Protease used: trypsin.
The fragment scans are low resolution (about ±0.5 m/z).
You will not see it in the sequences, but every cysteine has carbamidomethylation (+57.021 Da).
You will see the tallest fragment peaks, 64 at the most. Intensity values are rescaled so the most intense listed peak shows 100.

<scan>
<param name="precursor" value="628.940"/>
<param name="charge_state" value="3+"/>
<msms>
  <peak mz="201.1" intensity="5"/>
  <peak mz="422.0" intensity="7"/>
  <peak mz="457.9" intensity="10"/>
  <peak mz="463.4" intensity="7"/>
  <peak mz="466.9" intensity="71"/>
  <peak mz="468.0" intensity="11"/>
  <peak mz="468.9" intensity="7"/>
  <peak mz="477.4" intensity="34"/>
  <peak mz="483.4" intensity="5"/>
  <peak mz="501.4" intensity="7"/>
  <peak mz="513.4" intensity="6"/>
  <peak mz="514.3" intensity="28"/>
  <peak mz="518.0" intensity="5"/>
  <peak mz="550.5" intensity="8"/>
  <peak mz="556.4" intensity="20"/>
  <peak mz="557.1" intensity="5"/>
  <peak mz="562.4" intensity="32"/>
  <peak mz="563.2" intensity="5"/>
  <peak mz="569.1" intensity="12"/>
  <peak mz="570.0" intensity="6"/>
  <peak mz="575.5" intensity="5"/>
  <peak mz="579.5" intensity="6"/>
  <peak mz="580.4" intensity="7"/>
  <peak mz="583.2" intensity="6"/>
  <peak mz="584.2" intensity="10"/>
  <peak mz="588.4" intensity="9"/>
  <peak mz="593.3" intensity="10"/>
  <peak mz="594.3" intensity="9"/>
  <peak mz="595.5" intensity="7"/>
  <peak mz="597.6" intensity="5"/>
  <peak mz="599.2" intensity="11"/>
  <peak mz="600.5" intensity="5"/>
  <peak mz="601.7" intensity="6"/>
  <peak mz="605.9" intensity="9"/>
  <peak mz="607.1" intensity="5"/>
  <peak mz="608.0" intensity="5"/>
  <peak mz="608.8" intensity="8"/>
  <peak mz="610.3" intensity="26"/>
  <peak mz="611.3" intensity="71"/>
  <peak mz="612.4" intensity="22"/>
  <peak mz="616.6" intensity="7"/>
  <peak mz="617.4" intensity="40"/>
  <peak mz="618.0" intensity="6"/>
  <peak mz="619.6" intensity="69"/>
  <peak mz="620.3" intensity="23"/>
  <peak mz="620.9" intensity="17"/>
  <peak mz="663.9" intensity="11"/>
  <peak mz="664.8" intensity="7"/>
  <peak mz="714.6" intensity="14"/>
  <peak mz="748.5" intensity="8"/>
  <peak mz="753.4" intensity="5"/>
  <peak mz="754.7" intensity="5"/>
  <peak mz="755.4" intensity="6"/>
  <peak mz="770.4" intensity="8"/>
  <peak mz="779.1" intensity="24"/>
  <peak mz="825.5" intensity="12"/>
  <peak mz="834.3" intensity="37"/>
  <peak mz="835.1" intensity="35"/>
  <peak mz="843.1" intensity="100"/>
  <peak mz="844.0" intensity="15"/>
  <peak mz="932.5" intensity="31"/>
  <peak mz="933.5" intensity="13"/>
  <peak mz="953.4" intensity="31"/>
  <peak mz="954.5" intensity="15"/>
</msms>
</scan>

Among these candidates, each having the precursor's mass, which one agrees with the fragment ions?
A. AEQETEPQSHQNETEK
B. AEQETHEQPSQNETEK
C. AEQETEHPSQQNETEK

The peptide is AEQETHEQPSQNETEK (B).

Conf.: probable, 90%
Ions assigned: 201.1 is b2, 457.9 is y8-H2O²⁺, 466.9 is y8²⁺, 477.4 is b8²⁺, 562.4 is y14³⁺, 569.1 is b10²⁺, 620.3 is y5, 663.9 is y11²⁺, 714.6 is y12²⁺, 748.5 is y6, 779.1 is y13²⁺, 843.1 is y14²⁺, 932.5 is y8, 933.5 is y8 13C, 953.4 is b8, 954.5 is b8 13C